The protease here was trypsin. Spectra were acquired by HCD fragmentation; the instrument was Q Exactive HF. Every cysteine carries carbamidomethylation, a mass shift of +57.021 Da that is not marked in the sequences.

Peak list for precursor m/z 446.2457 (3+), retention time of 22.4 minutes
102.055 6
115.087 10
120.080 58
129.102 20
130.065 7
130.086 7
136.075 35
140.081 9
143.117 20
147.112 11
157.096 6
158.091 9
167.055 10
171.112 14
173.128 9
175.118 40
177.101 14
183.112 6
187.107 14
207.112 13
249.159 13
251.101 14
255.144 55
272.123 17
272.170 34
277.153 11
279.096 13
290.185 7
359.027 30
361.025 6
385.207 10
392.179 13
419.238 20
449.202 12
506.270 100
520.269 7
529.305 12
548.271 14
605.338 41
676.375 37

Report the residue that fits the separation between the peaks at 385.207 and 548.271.
The observed gap, 163.064, agrees with the residue mass of tyrosine (Y), 163.063.

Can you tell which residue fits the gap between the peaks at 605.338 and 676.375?
That is a gap of 71.037, so it matches alanine (A) (residue mass 71.037).

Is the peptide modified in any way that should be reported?
No.

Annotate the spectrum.
506.270 = y4, 120.080 = immonium F, 255.144 = y2-NH3, 605.338 = y5, 175.118 = y1, 676.375 = y6, 136.075 = immonium Y, 272.170 = y2, 129.102 = GV-CO internal, 419.238 = y3, 143.117 = a2, 272.123 = GVD internal, 171.112 = b2, 187.107 = VS internal, 548.271 = b5, 251.101 = DY-CO internal, 279.096 = DY internal, 392.179 = DYL internal, 249.159 = YL-CO internal, 277.153 = YL internal, 385.207 = b4, 158.091 = y1-NH3, 157.096 = GV internal

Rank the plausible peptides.
IGVDYLAVSFPR - 0.99

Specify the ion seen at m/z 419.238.
The ion at m/z 419.238 is y3, corresponding to the last 3 residues (FPR), charge 1+.

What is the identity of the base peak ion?
For m/z 506.270, the assignment is y4: the last 4 residues (SFPR), charge 1+.

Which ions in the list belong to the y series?
y1, y2, y3, y4, y5 and y6.